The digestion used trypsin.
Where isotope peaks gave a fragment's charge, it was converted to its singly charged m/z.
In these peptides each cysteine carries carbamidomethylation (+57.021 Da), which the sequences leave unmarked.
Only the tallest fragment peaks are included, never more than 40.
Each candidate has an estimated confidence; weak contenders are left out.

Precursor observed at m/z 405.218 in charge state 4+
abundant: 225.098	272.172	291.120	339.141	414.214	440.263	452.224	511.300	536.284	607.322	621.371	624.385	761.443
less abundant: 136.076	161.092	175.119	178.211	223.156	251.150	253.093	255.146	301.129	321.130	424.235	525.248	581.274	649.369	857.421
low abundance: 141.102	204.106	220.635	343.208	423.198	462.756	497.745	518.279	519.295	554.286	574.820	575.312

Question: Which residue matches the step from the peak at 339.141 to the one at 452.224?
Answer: The two peaks differ by 113.083; this matches leucine or isoleucine (L/I), residue mass 113.084.

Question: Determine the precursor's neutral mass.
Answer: Result 1616.843 Da; calc: (m/z − 1.00728) × 4.

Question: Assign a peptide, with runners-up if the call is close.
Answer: HSNIELYHLAPAPR [99%]

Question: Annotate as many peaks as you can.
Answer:
- 136.076: Y immonium
- 175.119: y1
- 220.635: y4++
- 223.156: internal-HL-CO
- 225.098: b2
- 251.150: internal-HL
- 255.146: y2-NH3
- 272.172: y2
- 301.129: internal-YH
- 321.130: b3-H2O
- 339.141: b3
- 343.208: y3
- 414.214: internal-LYH
- 440.263: y4
- 452.224: b4
- 462.756: y8++
- 497.745: b8++
- 511.300: y5
- 519.295: y9++
- 554.286: b9++
- 574.820: y10-H2O++
- 575.312: y10-NH3++
- 581.274: b5
- 624.385: y6
- 761.443: y7
- 857.421: b7

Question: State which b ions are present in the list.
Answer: b2, b3, b4, b5, b7, b8 and b9.

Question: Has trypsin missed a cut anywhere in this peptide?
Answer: Zero.